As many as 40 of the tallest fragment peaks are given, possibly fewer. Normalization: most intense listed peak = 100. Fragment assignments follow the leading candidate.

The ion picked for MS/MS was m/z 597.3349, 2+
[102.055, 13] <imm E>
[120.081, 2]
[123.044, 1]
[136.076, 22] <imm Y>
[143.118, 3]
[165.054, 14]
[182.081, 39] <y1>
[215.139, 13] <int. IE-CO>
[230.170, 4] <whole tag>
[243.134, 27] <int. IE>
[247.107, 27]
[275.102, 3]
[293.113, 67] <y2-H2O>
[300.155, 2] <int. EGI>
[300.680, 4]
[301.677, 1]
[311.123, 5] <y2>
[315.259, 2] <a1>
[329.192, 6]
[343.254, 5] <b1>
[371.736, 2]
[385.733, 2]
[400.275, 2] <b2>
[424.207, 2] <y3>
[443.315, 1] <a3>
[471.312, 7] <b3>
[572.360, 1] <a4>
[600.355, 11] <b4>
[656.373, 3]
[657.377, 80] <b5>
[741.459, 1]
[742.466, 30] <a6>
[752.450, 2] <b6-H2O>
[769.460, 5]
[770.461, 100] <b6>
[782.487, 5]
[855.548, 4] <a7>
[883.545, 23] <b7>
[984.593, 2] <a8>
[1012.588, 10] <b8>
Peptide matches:
1. (+229.16)-LGAEGIIEY	99%
Formula: C52[13C]4H89N10[15N]O17; Calculated mass: 1192.6542 Da; Error: +0.8 ppm; Explained intensity: 86%; Protein match: ATP phosphoribosyltransferase (hisG, A0A6P1ZJL5); Residues: 279-287; Organism: Oceanidesulfovibrio marinus; Residues the ladder does not order: none

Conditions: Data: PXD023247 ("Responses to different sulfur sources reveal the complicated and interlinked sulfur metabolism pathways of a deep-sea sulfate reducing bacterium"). The sample analysed here came from Oceanidesulfovibrio marinus. The sample: run type: fraction series; strain: CS1; material: cells. Digest: trypsin. Mass spectrometer Q Exactive Plus, fragmentation HCD.